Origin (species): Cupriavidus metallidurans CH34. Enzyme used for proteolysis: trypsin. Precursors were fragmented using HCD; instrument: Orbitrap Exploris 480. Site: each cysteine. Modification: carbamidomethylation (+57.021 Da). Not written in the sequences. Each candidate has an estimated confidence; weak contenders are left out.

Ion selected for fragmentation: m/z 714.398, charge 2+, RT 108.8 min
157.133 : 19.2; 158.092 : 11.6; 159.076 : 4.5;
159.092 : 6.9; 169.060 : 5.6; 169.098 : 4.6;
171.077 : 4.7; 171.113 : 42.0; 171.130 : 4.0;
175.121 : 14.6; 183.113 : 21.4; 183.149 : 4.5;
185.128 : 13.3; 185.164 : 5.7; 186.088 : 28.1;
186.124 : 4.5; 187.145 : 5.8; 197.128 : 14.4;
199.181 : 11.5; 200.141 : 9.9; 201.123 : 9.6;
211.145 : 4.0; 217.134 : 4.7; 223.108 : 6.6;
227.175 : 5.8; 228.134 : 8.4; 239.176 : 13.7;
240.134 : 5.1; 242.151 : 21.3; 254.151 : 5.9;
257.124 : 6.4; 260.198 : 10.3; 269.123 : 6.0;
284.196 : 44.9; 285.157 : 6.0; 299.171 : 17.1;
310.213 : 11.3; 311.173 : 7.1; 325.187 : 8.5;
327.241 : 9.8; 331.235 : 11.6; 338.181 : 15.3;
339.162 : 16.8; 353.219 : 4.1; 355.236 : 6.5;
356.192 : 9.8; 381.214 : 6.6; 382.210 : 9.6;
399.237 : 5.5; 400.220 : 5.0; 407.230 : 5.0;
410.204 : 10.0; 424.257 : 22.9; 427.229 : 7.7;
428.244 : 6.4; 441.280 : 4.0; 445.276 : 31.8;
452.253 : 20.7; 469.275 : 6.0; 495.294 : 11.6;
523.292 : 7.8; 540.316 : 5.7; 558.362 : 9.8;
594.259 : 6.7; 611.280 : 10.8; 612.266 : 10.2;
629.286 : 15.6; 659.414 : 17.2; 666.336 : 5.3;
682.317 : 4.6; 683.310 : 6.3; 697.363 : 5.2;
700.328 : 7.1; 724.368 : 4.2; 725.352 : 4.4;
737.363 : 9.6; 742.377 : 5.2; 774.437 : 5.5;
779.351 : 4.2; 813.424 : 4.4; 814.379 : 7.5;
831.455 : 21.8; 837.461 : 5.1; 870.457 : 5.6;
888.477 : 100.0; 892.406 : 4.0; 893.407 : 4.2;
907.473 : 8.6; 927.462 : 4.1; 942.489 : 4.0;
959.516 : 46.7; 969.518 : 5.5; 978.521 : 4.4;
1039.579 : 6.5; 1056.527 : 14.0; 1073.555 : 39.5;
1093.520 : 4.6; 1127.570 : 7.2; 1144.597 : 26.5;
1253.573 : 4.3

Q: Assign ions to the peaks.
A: 260.198 is y2, 331.235 is y3, 445.276 is y4, 558.362 is y5, 659.414 is y6, 774.437 is y7, 831.455 is y8, 888.477 is y9, 959.516 is y10, 1073.555 is y11, 1144.597 is y12, 171.113 is b2, 284.196 is b3, 355.236 is b4, 469.275 is b5, 540.316 is b6, 428.244 is y4-NH3, 407.230 is y8-H2O(2+), 870.457 is y9-H2O, 942.489 is y10-NH3, 1056.527 is y11-NH3, 1127.570 is y12-NH3, 452.253 is b5-NH3, 523.292 is b6-NH3, 327.241 is a4, 441.280 is a5, 157.133 is internal LA-CO, 158.092 is internal AN-CO, 185.128 is internal LA, 186.088 is internal AN, 200.141 is internal IN-CO, 228.134 is internal IN, 242.151 is internal GLA, 257.124 is internal ANA, 299.171 is internal LAN, 356.192 is internal GLAN, 400.220 is internal TINA

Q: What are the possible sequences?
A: LGLANAGGDTINAIK - very high, 99%